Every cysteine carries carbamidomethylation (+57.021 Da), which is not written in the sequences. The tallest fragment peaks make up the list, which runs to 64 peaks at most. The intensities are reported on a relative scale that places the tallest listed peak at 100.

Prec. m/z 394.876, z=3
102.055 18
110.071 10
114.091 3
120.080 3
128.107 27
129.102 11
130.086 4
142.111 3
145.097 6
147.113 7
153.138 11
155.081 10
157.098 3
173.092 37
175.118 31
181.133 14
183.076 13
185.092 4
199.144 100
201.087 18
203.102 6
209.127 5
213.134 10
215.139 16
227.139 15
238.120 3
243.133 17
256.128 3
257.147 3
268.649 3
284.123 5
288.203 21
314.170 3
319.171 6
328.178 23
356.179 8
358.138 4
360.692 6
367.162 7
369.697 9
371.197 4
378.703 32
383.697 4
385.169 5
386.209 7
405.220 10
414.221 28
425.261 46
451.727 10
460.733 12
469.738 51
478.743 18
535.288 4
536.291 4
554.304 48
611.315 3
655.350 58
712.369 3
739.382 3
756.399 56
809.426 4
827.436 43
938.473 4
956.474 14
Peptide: [Acetyl]-ALEATTEHIR
Confidence: 99%
Share of listed intensity explained: 83%; Bonds covered: 9 of 9; From protein: Talin-1 (TLN1, Q9Y490); Protein positions: 2145-2154; Order taken from the database: none
Peaks accounted for: a2 at 199.144 | y5 at 655.350 | y6 at 756.399 | y8-H2O^2 at 469.738 | y4 at 554.304 | y3 at 425.261 | y7 at 827.436 | int AT at 173.092 | y6^2 at 378.703 | y1 at 175.118 | y7^2 at 414.221 | y5^2 at 328.178 | y2 at 288.203 | y8^2 at 478.743 | immonium E at 102.055 | int EA at 201.087 | int LE at 243.133 | int LE-CO at 215.139 | b2 at 227.139 | y8 at 956.474 | int EA-H2O at 183.076 | y3^2 at 213.134 | immonium H at 110.071 | int AT-H2O at 155.081 | y7-H2O^2 at 405.220 | y6-H2O^2 at 369.697 | b3 at 356.179 | int TT at 203.102 | int AT-CO at 145.097 | y5-H2O^2 at 319.171 | b2-H2O at 209.127 | int TT-H2O at 185.092 | y4-H2O at 536.291 | y7-H2O at 809.426 | y8-H2O at 938.473 | y9^2 at 535.288 | int LEA at 314.170 | y4-H2O^2 at 268.649

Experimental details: Organism of origin: Homo sapiens. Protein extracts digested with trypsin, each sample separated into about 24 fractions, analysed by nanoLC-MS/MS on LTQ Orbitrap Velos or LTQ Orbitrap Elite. enzyme=trypsin. The method of fragmentation was HCD.